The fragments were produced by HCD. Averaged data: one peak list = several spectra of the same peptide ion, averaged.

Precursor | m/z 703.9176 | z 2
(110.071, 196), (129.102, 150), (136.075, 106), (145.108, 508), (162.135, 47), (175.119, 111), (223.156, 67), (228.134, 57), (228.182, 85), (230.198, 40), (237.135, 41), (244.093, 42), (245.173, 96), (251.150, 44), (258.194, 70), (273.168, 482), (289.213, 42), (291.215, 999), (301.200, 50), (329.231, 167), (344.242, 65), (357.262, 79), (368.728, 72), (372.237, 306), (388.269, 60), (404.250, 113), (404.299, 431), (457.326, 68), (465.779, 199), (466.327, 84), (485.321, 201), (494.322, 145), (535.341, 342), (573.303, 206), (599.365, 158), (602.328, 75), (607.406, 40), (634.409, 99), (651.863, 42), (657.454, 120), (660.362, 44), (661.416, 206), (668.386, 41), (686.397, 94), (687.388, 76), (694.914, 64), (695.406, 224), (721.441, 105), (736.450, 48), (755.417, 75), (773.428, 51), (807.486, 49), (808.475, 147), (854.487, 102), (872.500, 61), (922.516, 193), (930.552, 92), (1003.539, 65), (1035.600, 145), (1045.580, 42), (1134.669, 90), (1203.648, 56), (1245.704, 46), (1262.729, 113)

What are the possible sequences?
[iTRAQ4plex]-QVLNSSVMIK[iTRAQ4plex] [0.99]

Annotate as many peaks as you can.
145.108 = intact tag; 228.134 = internal-LN; 245.173 = a1; 273.168 = b1; 291.215 = y1; 344.242 = a2; 372.237 = b2; 404.299 = y2; 457.326 = a3; 485.321 = b3; 535.341 = y3; 599.365 = b4; 634.409 = y4; 668.386 = b5-H2O; 686.397 = b5; 694.914 = precursor-H2O^2; 695.406 = precursor-NH3^2; 721.441 = y5; 755.417 = b6-H2O; 773.428 = b6; 808.475 = y6; 854.487 = b7-H2O; 872.500 = b7; 922.516 = y7; 1003.539 = b8; 1035.600 = y8; 1134.669 = y9

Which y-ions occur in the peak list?
y1, y2, y3, y4, y5, y6, y7, y8 and y9.

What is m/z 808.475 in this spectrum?
The ion y6 accounts for m/z 808.475: the last 6 residues (SSVMIK), charge 1+.

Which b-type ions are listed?
b1, b2, b3, b4, b5, b6, b7 and b8.